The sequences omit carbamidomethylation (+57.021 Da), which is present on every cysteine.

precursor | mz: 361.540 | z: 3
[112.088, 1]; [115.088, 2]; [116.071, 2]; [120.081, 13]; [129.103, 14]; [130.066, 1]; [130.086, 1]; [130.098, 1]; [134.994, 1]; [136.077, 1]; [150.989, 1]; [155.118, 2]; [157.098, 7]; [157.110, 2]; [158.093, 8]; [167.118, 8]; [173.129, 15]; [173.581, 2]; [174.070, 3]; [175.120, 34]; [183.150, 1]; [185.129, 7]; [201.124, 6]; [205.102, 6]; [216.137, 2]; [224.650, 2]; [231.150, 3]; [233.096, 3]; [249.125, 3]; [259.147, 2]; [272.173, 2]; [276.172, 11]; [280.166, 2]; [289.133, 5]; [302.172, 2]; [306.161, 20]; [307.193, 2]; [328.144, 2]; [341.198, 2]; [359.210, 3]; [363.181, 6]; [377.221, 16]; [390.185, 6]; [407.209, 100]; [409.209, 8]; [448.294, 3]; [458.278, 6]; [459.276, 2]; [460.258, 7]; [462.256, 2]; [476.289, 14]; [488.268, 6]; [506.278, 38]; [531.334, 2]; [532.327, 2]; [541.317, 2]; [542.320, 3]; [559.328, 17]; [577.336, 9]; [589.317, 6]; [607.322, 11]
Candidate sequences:
1. KFTVTVTMR (high)
PTMs: none | Elemental formula: C48H83N13O13S | Monoisotopic mass: 1081.5954 Da | Matched intensity: 78% | Backbone bonds with an ion: 7 of 8 | Measured neutral mass: 1081.598 Da
Identified fragments:
[112.088, 1] R-NH3 immonium; [115.088, 2] ?; [116.071, 2] ?; [120.081, 13] F immonium; [129.103, 14] ?; [130.066, 1] ?; [130.086, 1] ?; [130.098, 1] ?; [134.994, 1] ?; [136.077, 1] ?; [150.989, 1] ?; [155.118, 2] ?; [157.098, 7] ?; [157.110, 2] y1-H2O; [158.093, 8] y1-NH3; [167.118, 8] ?; [173.129, 15] internal TV-CO; [173.581, 2] ?; [174.070, 3] ?; [175.120, 34] y1; [183.150, 1] ?; [185.129, 7] ?; [201.124, 6] internal TV; [205.102, 6] internal TM-CO; [216.137, 2] ?; [224.650, 2] ?; [231.150, 3] ?; [233.096, 3] internal TM; [249.125, 3] internal FT; [259.147, 2] b2-NH3; [272.173, 2] ?; [276.172, 11] b2; [280.166, 2] b5-H2O++; [289.133, 5] y2-NH3; [302.172, 2] internal TVT; [306.161, 20] y2; [307.193, 2] ?; [328.144, 2] ?; [341.198, 2] ?; [359.210, 3] b3-H2O; [363.181, 6] ?; [377.221, 16] b3; [390.185, 6] y3-NH3; [407.209, 100] y3; [409.209, 8] ?; [448.294, 3] a4; [458.278, 6] b4-H2O; [459.276, 2] ?; [460.258, 7] ?; [462.256, 2] ?; [476.289, 14] b4; [488.268, 6] y4-H2O; [506.278, 38] y4; [531.334, 2] ?; [532.327, 2] ?; [541.317, 2] ?; [542.320, 3] ?; [559.328, 17] b5-H2O; [577.336, 9] b5; [589.317, 6] y5-H2O; [607.322, 11] y5

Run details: Biological source: Homo sapiens. Digestion enzyme: trypsin. The peptide ions were fragmented by HCD.